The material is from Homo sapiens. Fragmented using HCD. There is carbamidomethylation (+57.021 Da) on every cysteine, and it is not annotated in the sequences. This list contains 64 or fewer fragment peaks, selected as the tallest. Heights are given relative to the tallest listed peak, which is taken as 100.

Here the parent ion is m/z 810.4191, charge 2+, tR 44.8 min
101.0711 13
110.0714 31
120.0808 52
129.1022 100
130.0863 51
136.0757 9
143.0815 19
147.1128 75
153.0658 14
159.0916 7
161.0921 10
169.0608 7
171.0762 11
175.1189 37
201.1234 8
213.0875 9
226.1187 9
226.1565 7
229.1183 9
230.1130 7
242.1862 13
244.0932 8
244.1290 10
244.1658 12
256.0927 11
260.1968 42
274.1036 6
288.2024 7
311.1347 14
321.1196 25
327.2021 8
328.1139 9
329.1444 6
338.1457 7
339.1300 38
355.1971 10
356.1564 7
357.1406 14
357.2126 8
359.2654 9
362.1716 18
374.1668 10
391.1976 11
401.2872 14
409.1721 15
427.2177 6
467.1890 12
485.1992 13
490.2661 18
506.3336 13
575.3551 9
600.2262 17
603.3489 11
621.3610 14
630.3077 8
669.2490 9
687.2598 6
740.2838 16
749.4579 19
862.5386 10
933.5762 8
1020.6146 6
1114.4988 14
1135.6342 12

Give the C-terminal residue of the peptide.
Lysine, i.e. K.

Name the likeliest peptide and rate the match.
[Gln->pyro-Glu]-QGSTQDSAIKDFVLK, 99%

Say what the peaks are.
101.0711 is immonium Q | 120.0808 is immonium F | 129.1022 is y1-H2O | 130.0863 is y1-NH3 | 147.1128 is y1 | 169.0608 is b2 | 230.1130 is int TQ | 242.1862 is y2-H2O | 244.0932 is int QD | 244.1290 is int KD | 256.0927 is b3 | 260.1968 is y2 | 274.1036 is int DSA | 329.1444 is a4 | 339.1300 is b4-H2O | 357.1406 is b4 | 357.2126 is int IKD | 359.2654 is y3 | 362.1716 is int DFV | 374.1668 is int GSTQ | 391.1976 is int KDF | 467.1890 is b5-H2O | 485.1992 is b5 | 490.2661 is int KDFV | 506.3336 is y4 | 600.2262 is b6 | 603.3489 is y5-H2O | 621.3610 is y5 | 669.2490 is b7-H2O | 687.2598 is b7 | 740.2838 is b8-H2O | 749.4579 is y6 | 862.5386 is y7 | 933.5762 is y8 | 1020.6146 is y9 | 1114.4988 is b11 | 1135.6342 is y10